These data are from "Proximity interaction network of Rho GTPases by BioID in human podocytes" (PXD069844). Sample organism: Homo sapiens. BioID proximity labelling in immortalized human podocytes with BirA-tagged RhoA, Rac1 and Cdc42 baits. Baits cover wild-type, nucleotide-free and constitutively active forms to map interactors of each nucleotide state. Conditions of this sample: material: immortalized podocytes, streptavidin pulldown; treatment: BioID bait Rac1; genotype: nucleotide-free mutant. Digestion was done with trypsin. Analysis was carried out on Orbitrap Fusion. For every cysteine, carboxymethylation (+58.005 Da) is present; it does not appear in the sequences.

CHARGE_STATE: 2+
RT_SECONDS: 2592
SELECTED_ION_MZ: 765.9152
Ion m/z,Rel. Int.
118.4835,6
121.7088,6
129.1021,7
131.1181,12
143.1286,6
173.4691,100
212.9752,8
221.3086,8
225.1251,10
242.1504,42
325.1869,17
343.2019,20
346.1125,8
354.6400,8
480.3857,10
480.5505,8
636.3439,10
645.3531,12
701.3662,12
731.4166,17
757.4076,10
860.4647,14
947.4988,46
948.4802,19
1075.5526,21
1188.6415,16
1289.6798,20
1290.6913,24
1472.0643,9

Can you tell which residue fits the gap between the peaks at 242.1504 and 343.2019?
The gap equals 101.0515 and corresponds to threonine (T), which has a residue mass of 101.0477.

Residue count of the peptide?
13 residues long.

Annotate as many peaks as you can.
731.4166 y6, 860.4647 y7, 947.4988 y8, 1075.5526 y9, 1188.6415 y10, 1289.6798 y11, 645.3531 y11^2, 242.1504 b2, 343.2019 b3, 129.1021 y1-18, 636.3439 y11-18^2, 225.1251 b2-17, 325.1869 b3-18, 757.4076 precursor-17^2, 1290.6913 y11+i

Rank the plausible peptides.
LQTLQSENSNLRK
ID confidence: very strong

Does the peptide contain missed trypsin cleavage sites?
1 missed, following R12.

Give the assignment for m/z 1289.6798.
The m/z 1289.6798 peak is y11, meaning the last 11 residues (TLQSENSNLRK), charge 1+.